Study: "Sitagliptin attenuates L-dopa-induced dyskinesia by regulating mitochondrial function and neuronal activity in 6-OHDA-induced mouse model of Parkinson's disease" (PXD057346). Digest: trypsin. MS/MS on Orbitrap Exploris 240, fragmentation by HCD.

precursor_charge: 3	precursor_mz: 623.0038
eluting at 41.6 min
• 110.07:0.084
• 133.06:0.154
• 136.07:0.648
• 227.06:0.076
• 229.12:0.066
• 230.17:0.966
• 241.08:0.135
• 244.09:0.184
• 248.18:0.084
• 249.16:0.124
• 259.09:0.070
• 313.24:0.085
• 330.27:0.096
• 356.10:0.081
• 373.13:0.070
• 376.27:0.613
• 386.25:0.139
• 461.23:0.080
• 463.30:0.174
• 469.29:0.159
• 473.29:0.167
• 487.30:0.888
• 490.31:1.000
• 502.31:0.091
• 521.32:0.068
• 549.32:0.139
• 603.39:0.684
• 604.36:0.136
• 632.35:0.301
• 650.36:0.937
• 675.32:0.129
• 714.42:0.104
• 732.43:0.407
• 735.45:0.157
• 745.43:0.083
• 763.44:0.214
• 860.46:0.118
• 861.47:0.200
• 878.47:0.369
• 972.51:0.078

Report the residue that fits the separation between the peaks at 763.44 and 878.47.
The observed gap, 115.03, agrees with the residue mass of aspartate (D), 115.03.

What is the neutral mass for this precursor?
Subtract 1.00728 from the m/z and multiply the result by 3: 1865.990 Da.

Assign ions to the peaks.
376.27 = y1, 490.31 = y2, 603.39 = y3, 732.43 = y4, 861.47 = y5, 487.30 = b2, 650.36 = b3, 763.44 = b4, 878.47 = b5, 473.29 = y2-NH3, 714.42 = y4-H2O, 972.51 = y6-NH3, 469.29 = b2-H2O, 632.35 = b3-H2O, 745.43 = b4-H2O, 860.46 = b5-H2O, 735.45 = a4, 229.12 = int(ID), 241.08 = int(EE-H2O), 244.09 = int(DQ), 259.09 = int(EE), 373.13 = int(DQE), 521.32 = int(K[+229.1629]Y), 136.07 = immonium Y, 230.17 = intact tag

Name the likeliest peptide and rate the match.
* EK[+229.1629]YIDQEELNK[+229.1629] - almost certain, 99%

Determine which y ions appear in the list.
y1, y2, y3, y4 and y5.